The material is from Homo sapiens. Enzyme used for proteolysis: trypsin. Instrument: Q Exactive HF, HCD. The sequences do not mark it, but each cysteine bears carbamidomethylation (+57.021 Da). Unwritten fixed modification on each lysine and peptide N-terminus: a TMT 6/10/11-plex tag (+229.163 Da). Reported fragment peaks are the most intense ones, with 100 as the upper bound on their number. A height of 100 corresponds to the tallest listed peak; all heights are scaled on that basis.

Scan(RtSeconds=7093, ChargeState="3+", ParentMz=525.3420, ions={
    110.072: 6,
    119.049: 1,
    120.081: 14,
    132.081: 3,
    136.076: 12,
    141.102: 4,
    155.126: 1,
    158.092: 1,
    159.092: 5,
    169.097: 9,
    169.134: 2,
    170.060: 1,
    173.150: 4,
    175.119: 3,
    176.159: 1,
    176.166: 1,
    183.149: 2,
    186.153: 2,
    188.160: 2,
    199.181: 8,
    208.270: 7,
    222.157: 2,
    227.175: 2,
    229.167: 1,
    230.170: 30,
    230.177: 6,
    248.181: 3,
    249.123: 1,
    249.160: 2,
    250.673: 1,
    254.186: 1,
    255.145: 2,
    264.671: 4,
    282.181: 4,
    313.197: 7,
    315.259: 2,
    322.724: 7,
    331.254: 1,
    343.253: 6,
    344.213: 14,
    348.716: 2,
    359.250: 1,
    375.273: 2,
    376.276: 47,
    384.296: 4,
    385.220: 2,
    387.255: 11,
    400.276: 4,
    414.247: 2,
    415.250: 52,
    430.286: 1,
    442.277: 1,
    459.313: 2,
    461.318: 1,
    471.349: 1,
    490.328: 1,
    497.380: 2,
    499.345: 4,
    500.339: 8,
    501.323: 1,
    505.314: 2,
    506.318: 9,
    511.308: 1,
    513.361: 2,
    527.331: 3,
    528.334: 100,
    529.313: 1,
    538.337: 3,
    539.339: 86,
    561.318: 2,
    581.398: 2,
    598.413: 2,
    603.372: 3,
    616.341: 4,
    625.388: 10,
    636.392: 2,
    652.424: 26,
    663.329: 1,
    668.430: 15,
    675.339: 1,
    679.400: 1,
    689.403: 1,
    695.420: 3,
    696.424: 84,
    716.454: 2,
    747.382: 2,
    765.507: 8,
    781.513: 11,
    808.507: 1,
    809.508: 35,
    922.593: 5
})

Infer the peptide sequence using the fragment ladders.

The 3+ precursor ion, m/z 525.3420, has neutral mass 1573.004 Da.

y series, C-terminal residue first, counted from water plus a proton (19.018):
y1 376.276: +357.258 = K(+229.16)
y2 539.339: +163.063 = Y
y3 652.424: +113.085 = L/I
y4 765.507: +113.083 = L/I
Going from the last y ion to the whole peptide (MH+): 808.50 = a gap (residues unknown)

b ladder, read from the N-terminal end, beginning with a proton (1.007):
b1 344.213: +343.206 = N with the terminal +229.16
b2 415.250: +71.037 = A
b3 528.334: +113.084 = L/I
b4 625.388: +97.054 = P
b5 696.424: +71.036 = A
b6 809.508: +113.084 = L/I
b7 922.593: +113.085 = L/I
Last b -> MH+ - H2O (whole peptide): 633.41 = a gap (residues unknown)

The matching sequence is NALPALLIYK, which has a calculated mass of 1573.001 Da. The masses do not tell L from I, so that choice is not read from the ladders.

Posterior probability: 0.99
Marked peaks: 528.334: b3, 539.339: y2, 696.424: b5, 415.250: b2, 376.276: y1, 809.508: b6, 230.170: whole tag, 652.424: y3, 668.430: a5, 344.213: b1, 136.076: Imm-Y, 387.255: a2, 781.513: a6, 625.388: b4, 169.097: internal PA, 500.339: a3, 199.181: internal LL-CO, 765.507: y4, 922.593: b7, 141.102: internal PA-CO, 282.181: internal ALP, 227.175: internal LL, 511.308: b3-NH3, 359.250: y1-NH3, 679.400: b5-NH3
Another precursor seems to contribute: LYPILMSSGLPR (3+, m/z 525.98): 175.119: y1, 442.277: y4, 506.318: b2, 529.313: y5, 603.372: b3, 616.341: y6, 716.454: b4, 747.382: y7